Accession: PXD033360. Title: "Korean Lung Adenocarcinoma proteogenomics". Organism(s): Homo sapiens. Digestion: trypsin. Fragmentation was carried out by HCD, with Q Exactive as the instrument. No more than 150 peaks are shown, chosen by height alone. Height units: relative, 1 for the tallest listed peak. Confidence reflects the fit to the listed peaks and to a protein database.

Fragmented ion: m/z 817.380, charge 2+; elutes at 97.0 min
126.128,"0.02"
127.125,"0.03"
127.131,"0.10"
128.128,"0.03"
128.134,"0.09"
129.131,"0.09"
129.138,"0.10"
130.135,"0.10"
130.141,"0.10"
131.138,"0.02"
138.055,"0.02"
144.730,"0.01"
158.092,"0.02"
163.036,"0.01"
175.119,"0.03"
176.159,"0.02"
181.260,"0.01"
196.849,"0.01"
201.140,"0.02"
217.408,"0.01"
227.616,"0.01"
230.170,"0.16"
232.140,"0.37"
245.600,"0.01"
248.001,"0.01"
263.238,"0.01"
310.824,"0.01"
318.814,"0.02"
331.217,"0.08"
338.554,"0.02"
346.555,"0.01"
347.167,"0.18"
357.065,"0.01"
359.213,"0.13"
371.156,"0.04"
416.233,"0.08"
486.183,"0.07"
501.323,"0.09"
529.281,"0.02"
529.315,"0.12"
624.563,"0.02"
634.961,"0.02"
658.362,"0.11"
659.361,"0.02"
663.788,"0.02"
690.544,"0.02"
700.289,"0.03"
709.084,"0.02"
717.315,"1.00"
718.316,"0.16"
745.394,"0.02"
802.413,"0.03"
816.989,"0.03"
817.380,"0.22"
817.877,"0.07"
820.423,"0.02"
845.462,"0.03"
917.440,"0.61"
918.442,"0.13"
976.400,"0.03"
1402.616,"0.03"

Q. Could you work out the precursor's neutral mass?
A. Taking the proton mass 1.00728 off the m/z and then multiplying by 2 gives 1632.745 Da.

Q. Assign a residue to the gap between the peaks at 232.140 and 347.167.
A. Spacing 115.027 -> aspartate (D), residue mass 115.027.

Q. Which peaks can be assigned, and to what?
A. 175.12 y1; 232.14 y2; 347.17 y3; 717.32 y7; 976.40 y10; 359.21 b1; 416.23 b2; 529.32 b3; 658.36 b4; 745.39 b5; 802.41 b6; 917.44 b7; 1402.62 b12; 158.09 y1-NH3; 700.29 y7-NH3; 331.22 a1; 501.32 a3; 817.38 parent 2+; 371.16 int DPGT; 486.18 int PGTDD; 230.17 cleaved tag; 126.13 tag reporter; 127.13 tag reporter; 127.13 tag reporter; 128.13 tag reporter; 128.13 tag reporter; 129.13 tag reporter; 129.14 tag reporter; 130.14 tag reporter; 130.14 tag reporter; 131.14 tag reporter; 659.36 b4 M+1; 718.32 y7 M+1; 817.88 parent 2+ M+1; 918.44 b7 M+1

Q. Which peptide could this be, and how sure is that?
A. (+229.16)-EGIESGDPGTDDGR
Match confidence: 0.99